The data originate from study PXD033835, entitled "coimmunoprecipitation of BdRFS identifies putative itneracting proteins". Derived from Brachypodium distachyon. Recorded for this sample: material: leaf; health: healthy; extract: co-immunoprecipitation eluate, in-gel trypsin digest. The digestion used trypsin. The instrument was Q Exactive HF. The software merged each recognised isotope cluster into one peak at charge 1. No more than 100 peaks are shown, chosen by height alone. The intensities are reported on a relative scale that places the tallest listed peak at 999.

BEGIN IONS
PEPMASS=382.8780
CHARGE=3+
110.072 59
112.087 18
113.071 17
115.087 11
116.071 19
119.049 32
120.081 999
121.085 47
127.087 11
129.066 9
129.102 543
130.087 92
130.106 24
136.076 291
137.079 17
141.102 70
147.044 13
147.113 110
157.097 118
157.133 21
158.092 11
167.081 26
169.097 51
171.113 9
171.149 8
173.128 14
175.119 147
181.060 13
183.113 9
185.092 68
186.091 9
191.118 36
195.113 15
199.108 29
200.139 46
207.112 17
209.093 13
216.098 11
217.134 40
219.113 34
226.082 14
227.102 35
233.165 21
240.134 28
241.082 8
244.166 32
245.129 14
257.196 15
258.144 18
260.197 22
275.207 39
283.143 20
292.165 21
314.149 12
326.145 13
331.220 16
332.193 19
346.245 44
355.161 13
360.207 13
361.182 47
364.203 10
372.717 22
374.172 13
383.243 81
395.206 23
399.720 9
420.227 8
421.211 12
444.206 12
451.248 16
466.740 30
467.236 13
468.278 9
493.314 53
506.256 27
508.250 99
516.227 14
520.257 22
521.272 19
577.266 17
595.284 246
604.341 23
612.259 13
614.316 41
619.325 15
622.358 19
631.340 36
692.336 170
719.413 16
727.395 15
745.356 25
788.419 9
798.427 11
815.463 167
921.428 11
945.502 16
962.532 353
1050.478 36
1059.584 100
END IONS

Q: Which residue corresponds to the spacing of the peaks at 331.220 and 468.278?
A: Gap of 137.058 observed, consistent with residue mass 137.059 for histidine (H).

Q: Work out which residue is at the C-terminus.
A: R = arginine.

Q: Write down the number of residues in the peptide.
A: 9 residues.

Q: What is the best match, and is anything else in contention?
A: SPFAIYHRR
Certainty: 0.99

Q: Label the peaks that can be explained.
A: 110.072 imm H | 112.087 imm R-NH3 | 120.081 imm F | 121.085 imm F 13C | 136.076 imm Y | 137.079 imm Y 13C | 157.097 a2 | 158.092 y1-NH3 | 167.081 b2-H2O | 175.119 y1 | 185.092 b2 | 191.118 internal FA-CO | 217.134 internal PF-CO | 219.113 internal FA | 245.129 internal PF | 314.149 b3-H2O | 331.220 y2 | 364.203 y5-NH3++ | 372.717 y5++ | 399.720 y6-NH3++ | 451.248 y3-NH3 | 468.278 y3 | 614.316 y4-NH3 | 631.340 y4 | 727.395 y5-NH3 | 815.463 y6 | 945.502 y7-NH3 | 962.532 y7 | 1059.584 y8